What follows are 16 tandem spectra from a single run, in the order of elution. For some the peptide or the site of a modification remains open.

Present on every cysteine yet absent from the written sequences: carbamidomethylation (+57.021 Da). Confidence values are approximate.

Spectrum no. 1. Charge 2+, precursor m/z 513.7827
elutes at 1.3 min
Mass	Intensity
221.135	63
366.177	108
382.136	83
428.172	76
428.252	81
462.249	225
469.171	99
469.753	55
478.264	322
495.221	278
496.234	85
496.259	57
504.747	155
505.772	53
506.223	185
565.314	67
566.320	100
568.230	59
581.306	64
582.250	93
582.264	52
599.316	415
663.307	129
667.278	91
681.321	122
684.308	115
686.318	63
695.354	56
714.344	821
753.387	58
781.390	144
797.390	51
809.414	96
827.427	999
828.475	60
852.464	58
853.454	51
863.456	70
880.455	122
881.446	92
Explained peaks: 366.177 = int IDH; 382.136 = int DHE; 428.252 = b4+; 469.171 = int DHES; 469.753 = y8-NH3++; 478.264 = y8++; 495.221 = int IDHE; 565.314 = b5+; 581.306 = y5-H2O+; 599.316 = y5+; 714.344 = y6+; 753.387 = a7+; 781.390 = b7+; 809.414 = y7-H2O+; 827.427 = y7+; 852.464 = a8+; 880.455 = b8+
First choice: AKIDHESVK
Confidence: very strong, 99%
Precursor mass error: +0.3 ppm

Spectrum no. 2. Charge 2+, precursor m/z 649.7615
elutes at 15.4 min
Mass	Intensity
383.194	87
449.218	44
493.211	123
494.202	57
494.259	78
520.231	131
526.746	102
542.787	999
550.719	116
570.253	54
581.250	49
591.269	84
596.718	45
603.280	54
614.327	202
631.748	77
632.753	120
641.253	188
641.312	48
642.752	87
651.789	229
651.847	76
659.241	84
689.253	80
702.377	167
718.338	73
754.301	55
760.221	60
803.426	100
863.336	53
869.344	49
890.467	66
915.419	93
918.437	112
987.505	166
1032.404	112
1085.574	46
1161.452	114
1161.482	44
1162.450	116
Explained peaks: 493.211 = y4+; 641.253 = precursor-NH3++; 659.241 = b5+; 863.336 = b7+; 869.344 = y7+; 1032.404 = y8+; 1161.452 = y9+; 1162.450 = y9+ 13C
First choice: HEYDNFGCEK
Confidence: very strong, 99%
Precursor mass error: +3.9 ppm

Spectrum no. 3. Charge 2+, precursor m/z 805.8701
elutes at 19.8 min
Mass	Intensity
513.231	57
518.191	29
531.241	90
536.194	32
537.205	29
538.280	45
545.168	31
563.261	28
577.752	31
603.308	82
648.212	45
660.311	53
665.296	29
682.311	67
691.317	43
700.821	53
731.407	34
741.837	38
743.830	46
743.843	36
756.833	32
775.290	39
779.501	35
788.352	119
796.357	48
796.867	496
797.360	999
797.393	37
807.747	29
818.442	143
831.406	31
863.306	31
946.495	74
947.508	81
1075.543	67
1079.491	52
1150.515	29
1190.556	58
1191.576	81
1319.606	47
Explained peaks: 518.191 = b4-H2O+; 536.194 = b4+; 538.280 = y9++; 603.308 = y5+; 648.212 = b5-NH3+; 660.311 = y11++; 731.407 = y6+; 741.837 = y12++; 775.290 = b6-H2O+; 796.867 = precursor-H2O++; 797.360 = precursor-NH3++; 818.442 = y7+; 863.306 = b7-NH3+; 946.495 = y8+; 1075.543 = y9+; 1190.556 = y10+; 1319.606 = y11+
First choice: QYEDEQSKLEADR
Confidence: very strong, 99%
Precursor mass error: +2.3 ppm

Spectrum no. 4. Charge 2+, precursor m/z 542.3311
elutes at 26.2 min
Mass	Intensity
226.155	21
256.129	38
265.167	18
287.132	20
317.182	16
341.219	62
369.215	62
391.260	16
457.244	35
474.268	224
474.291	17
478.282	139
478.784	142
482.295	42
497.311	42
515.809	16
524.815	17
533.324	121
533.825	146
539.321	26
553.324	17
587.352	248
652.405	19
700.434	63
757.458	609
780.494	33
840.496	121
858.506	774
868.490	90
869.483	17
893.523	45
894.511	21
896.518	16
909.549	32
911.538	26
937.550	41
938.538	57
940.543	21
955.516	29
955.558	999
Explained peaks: 226.155 = b2+; 256.129 = int PTG; 287.132 = y2-NH3+; 341.219 = int GLIG; 369.215 = int PTGL; 457.244 = y4-NH3+; 474.268 = y4+; 478.282 = y9++; 478.784 = y9++ 13C; 482.295 = int PTGLI; 497.311 = b5+; 533.324 = precursor-H2O++; 533.825 = precursor-H2O++ 13C; 539.321 = int PTGLIG; 587.352 = y5+; 700.434 = y6+; 757.458 = y7+; 780.494 = b8+; 840.496 = y8-H2O+; 858.506 = y8+; 909.549 = b9+; 937.550 = y9-H2O+; 938.538 = y9-NH3+; 955.558 = y9+
First choice: KPTGLIGLER
Confidence: very strong, 99%
Precursor mass error: +2.6 ppm

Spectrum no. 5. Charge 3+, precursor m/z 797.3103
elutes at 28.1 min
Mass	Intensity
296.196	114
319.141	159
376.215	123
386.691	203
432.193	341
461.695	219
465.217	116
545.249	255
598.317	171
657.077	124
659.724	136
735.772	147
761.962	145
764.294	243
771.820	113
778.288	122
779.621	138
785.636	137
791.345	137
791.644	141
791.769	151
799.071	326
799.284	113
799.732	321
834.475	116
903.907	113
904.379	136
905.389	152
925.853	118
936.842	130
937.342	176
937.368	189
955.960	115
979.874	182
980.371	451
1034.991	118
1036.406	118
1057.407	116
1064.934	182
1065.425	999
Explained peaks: 432.193 = b4+; 545.249 = y4+; 791.644 = precursor-NH3+++; 791.769 = y12-H2O++; 904.379 = y7+; 905.389 = y7+ 13C; 979.874 = y16++; 1036.406 = y17++; 1064.934 = y18++
First choice: TCGLSGTLCCCSECAQTCHK
Confidence: strong, 90%
Precursor mass error: +1.8 ppm

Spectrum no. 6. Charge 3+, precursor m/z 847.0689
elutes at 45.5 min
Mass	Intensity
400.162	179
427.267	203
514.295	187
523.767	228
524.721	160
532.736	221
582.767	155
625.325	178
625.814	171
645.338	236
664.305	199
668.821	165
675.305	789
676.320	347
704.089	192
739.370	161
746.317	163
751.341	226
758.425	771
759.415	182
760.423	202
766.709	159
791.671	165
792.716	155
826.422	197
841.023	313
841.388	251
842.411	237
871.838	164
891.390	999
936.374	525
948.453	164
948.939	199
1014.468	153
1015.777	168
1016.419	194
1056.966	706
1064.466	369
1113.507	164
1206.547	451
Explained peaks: 427.267 = b4+; 514.295 = b5+; 532.736 = y8++; 645.338 = b6+; 675.305 = y11++; 758.425 = b7+; 841.388 = precursor-NH3+++; 891.390 = y15++; 936.374 = y7+; 1056.966 = y18++; 1064.466 = y8+; 1113.507 = y19++
First choice: KANISMIPGYDGEVKDEEECVR
Confidence: strong, 90%
Precursor mass error: +4.7 ppm

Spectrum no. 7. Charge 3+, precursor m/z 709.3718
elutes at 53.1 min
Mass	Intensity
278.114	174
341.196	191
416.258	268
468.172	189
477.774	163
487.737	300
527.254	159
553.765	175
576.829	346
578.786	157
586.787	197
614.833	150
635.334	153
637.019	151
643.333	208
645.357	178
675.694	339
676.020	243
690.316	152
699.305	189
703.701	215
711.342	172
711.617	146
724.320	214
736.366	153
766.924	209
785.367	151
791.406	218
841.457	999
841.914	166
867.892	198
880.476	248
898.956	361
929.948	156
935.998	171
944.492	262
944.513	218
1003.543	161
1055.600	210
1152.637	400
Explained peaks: 416.258 = y4+; 477.774 = y9++; 487.737 = b8++; 527.254 = b9-H2O++; 576.829 = y11++; 586.787 = b10++; 643.333 = b11++; 645.357 = y12++; 675.694 = y18+++; 703.701 = precursor-NH3+++; 724.320 = b6+; 841.457 = y8+; 935.998 = y17-NH3++; 944.492 = y17++; 1055.600 = y10+; 1152.637 = y11+
First choice: THEDIQIHPTLPNVDGAIR
Confidence: strong, 90%
Precursor mass error: +0.9 ppm

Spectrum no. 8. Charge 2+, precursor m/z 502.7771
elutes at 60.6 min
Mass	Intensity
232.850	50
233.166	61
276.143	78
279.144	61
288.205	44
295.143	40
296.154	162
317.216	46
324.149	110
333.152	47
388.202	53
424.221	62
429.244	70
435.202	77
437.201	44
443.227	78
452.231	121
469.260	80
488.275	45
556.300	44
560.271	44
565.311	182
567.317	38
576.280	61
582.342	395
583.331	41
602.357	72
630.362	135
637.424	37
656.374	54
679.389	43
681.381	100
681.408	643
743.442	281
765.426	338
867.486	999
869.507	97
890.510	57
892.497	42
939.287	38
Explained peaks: 295.143 = int FF; 296.154 = a2+; 324.149 = b2+; 452.231 = y3-NH3+; 469.260 = y3+; 565.311 = y4-NH3+; 582.342 = y4+; 681.408 = y5+; 867.486 = y6+
First choice: HWVLFFR
Confidence: strong, 90%
Precursor mass error: +0.4 ppm

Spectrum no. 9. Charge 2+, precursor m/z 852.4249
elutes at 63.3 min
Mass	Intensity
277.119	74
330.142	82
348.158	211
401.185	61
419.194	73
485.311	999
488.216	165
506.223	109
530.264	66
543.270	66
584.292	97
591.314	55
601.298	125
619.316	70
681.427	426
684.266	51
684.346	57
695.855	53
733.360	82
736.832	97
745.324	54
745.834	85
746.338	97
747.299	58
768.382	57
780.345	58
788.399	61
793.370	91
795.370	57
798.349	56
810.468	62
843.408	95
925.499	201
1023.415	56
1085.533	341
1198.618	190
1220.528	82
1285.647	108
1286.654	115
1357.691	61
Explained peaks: 277.119 = b2+; 330.142 = b3-H2O+; 348.158 = b3+; 401.185 = b4-H2O+; 419.194 = b4+; 485.311 = y4+; 488.216 = b5-H2O+; 506.223 = b5+; 543.270 = y9++; 591.314 = a6+; 601.298 = b6-H2O+; 619.316 = b6+; 681.427 = y6+; 810.468 = y7+; 843.408 = precursor-H2O++; 925.499 = y8+; 1023.415 = b9+; 1085.533 = y9+; 1198.618 = y10+; 1285.647 = y11+; 1286.654 = y11+ 13C
First choice: EFAASLCDEPVPQLK
Confidence: very strong, 99%
Precursor mass error: +6.8 ppm

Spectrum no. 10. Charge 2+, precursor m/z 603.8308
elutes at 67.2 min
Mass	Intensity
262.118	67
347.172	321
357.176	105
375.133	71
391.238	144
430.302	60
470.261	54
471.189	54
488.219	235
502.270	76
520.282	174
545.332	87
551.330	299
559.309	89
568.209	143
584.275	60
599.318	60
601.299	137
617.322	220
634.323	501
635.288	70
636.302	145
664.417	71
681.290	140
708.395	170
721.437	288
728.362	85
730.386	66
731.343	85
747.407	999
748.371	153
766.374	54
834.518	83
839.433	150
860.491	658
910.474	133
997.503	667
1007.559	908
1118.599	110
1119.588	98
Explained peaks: 347.172 = b3+; 357.176 = int LNE; 375.133 = int NEM; 391.238 = y3+; 470.261 = int ILNE; 488.219 = int LNEM; 502.270 = y4-H2O+; 520.282 = y4+; 559.309 = y9-H2O++; 634.323 = y5+; 730.386 = y6-NH3+; 747.407 = y6+; 860.491 = y7+; 1007.559 = y8+; 1118.599 = y9-NH3+
First choice: AQFILNEMLK
Confidence: very strong, 99%
Precursor mass error: -0.6 ppm

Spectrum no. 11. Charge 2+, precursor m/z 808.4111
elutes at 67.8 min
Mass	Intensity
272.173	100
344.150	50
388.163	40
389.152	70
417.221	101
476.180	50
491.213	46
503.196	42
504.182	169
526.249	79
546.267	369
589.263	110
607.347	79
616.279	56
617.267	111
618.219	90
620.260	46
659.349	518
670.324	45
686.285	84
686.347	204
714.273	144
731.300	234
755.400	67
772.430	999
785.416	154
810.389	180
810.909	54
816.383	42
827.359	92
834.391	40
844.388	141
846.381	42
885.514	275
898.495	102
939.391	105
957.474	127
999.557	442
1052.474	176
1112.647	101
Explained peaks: 344.150 = b3+; 388.163 = int CLN; 389.152 = int DCL; 417.221 = y3+; 476.180 = a4+; 503.196 = int DCLN; 504.182 = b4+; 546.267 = y4+; 589.263 = a5+; 617.267 = b5+; 659.349 = y5+; 714.273 = b6-NH3+; 731.300 = b6+; 755.400 = y6-NH3+; 772.430 = y6+; 827.359 = b7-NH3+; 844.388 = b7+; 885.514 = y7+; 957.474 = b8+; 999.557 = y8+; 1112.647 = y9+
First choice: LDDCLNILIENQR
Confidence: very strong, 99%
Precursor mass error: +2.5 ppm

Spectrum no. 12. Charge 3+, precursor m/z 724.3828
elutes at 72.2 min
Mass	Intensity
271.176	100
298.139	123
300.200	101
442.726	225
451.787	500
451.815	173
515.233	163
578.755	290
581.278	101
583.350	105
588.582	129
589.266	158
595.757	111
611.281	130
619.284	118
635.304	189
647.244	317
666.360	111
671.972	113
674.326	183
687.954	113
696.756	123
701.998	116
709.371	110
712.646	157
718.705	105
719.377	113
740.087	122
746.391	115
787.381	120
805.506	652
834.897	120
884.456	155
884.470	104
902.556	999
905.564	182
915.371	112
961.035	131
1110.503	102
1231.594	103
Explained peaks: 271.176 = y2-NH3+; 451.787 = y8++; 647.244 = b6+; 718.705 = precursor-NH3+++; 805.506 = y7+; 902.556 = y8+
First choice: LDCSGNPLANNLPPGIIHLR
Confidence: weak, 60%
Not ruled out: other [weak, 40%]

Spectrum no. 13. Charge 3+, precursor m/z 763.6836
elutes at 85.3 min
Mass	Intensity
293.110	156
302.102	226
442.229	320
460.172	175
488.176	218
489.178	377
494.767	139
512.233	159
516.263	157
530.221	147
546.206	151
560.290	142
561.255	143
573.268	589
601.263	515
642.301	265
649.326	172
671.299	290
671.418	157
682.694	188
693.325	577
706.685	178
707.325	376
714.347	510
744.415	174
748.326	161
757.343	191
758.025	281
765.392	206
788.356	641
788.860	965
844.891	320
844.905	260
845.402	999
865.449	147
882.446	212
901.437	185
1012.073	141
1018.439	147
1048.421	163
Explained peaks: 302.102 = b3+; 488.176 = b4+; 530.221 = int DDWL; 573.268 = a5+; 601.263 = b5+; 642.301 = y10++; 671.299 = y5+; 707.325 = int PLHMNN; 714.347 = b6+; 758.025 = precursor-NH3+++; 788.356 = y12++; 788.860 = y12++ 13C; 844.905 = y13++; 901.437 = y14++
First choice: ADDWLLYELECPLHMNNR
Confidence: moderate, 80%
Not ruled out: ADDWLLYEIECPIHMNNR [very weak, 10%]
I/L variants: identical fragment masses.

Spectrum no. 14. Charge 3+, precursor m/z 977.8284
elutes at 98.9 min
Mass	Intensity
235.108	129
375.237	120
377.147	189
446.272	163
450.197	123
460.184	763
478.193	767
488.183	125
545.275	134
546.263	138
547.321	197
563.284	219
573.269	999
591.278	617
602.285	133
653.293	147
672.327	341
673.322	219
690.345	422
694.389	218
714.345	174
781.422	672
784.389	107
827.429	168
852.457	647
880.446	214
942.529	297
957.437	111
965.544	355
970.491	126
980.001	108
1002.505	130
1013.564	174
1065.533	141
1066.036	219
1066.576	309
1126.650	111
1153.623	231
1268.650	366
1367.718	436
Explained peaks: 602.285 = b5+; 784.389 = b7-H2O+; 880.446 = y15++; 1065.533 = y18++; 1066.036 = y18++ 13C
First choice: (-17.03)-QLFETSLQELGQQSVEIFYLHAPDR
Confidence: weak, 60%
Not ruled out: other [weak, 40%]
Apparently also in the isolation window: DWADILLIAPLDANTLAK, 2+, precursor 977.04. Ions: 714.345 = b6+; 827.429 = b7+; 942.529 = y9+; 1013.564 = y10+; 1126.650 = y11+

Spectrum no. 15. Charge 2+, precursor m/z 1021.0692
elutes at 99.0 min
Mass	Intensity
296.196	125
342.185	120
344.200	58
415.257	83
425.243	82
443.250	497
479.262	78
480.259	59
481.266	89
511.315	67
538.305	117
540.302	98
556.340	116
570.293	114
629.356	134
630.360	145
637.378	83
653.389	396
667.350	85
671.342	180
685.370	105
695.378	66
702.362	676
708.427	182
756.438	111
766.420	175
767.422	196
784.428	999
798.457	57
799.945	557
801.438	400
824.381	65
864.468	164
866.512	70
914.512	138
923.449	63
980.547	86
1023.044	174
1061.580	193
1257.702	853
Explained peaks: 296.196 = b3-H2O+; 342.185 = int PLM; 415.257 = a4+; 425.243 = b4-H2O+; 443.250 = b4+; 540.302 = b5+; 629.356 = y11++; 653.389 = b6+; 702.362 = y6+; 756.438 = a7+; 766.420 = b7-H2O+; 784.428 = b7+; 799.945 = y14++; 801.438 = y7+; 864.468 = y15++; 1257.702 = y11+
First choice: LTVEPLMPIFVVPLMDAR
Confidence: strong, 90%
Precursor mass error: +4.2 ppm

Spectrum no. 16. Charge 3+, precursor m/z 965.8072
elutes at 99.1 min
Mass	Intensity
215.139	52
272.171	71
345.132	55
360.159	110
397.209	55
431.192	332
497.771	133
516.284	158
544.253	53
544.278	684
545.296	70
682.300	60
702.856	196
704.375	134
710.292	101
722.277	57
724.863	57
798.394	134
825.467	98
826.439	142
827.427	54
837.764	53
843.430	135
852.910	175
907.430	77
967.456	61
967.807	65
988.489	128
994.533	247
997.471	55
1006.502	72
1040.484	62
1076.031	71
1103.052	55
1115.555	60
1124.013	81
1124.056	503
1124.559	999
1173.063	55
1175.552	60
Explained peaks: 702.856 = y12++; 704.375 = y6+; 907.430 = b8+; 988.489 = b9-H2O+; 1006.502 = b9+; 1173.063 = b21-NH3++
First choice: HYFATSLSVLEDQPMDMLLGLDMLR
Confidence: weak, 60%
Not ruled out: other [weak, 40%]

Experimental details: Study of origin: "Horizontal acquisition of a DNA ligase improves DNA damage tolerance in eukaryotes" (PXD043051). This sample is of Adineta vaga origin. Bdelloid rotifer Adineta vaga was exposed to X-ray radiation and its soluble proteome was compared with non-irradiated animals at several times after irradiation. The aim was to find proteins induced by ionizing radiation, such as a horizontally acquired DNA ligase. The sample: material: whole animal soluble protein extract. The sample was digested using trypsin. Analysis was carried out on timsTOF Pro.